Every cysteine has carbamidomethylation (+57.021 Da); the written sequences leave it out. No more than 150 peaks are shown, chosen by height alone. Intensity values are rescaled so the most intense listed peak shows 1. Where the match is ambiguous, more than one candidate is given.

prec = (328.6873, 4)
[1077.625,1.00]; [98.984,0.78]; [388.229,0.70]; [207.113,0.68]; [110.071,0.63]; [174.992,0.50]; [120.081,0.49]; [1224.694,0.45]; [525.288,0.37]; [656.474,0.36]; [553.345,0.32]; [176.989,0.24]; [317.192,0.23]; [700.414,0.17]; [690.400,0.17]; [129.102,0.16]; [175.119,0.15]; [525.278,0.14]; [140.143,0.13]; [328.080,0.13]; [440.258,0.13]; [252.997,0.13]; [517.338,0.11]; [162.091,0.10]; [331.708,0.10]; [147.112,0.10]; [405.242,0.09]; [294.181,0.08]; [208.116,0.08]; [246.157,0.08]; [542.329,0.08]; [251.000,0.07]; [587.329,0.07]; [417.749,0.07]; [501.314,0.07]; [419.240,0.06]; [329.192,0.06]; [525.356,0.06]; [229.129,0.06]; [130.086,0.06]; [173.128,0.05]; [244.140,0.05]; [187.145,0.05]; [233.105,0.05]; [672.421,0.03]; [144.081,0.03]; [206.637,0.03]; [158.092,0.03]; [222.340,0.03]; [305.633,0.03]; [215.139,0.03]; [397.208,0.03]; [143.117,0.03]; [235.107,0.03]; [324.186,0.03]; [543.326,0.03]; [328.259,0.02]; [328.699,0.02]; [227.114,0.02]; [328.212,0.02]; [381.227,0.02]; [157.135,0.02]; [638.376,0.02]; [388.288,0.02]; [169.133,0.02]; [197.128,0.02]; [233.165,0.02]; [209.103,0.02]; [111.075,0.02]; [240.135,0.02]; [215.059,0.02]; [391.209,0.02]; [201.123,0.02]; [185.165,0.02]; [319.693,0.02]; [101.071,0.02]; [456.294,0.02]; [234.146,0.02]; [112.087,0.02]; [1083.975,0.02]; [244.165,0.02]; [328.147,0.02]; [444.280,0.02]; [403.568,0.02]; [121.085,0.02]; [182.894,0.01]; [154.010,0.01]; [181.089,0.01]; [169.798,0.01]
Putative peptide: SFSRPVLHAAAR (0.99)
Elemental formula: C58H94N20O15
Precursor error: -0.5 ppm
Share of listed intensity explained: 53%
Bond coverage: 9 of 11
Neutral mass: 1310.720 Da
Explained peaks: 110.071: immonium H; 111.075: immonium H iso1; 112.087: immonium R-17; 120.081: immonium F; 121.085: immonium F iso1; 158.092: y(1)-17; 169.133: int. PV-28; 175.119: y(1); 197.128: int. PV; 207.113: a(2); 208.116: a(2) iso1; 209.103: int. HA; 229.129: y(2)-17; 235.107: b(2); 244.140: int. SR; 246.157: y(2); 317.192: y(3); 319.693: y(6)^2+; 324.186: prec-18^4+; 388.229: y(4); 391.209: int. FSR; 417.749: y(8)^2+; 440.258: int. SRPV; 525.278: b(10)-17^2+; 525.288: y(5); 638.376: y(6); 1077.625: y(10); 1224.694: y(11)

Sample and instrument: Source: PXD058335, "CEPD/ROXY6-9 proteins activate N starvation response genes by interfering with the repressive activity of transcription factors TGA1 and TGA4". The origin of the sample is Arabidopsis thaliana. Sample details: strain: Col-0; material: root; treatment: biotin 150 µM, 1 h; extract: streptavidin pull-down of biotinylated proteins. Enzyme: trypsin. Instrument for these spectra: Q Exactive HF. Where isotope peaks gave a fragment's charge, it was converted to its singly charged m/z.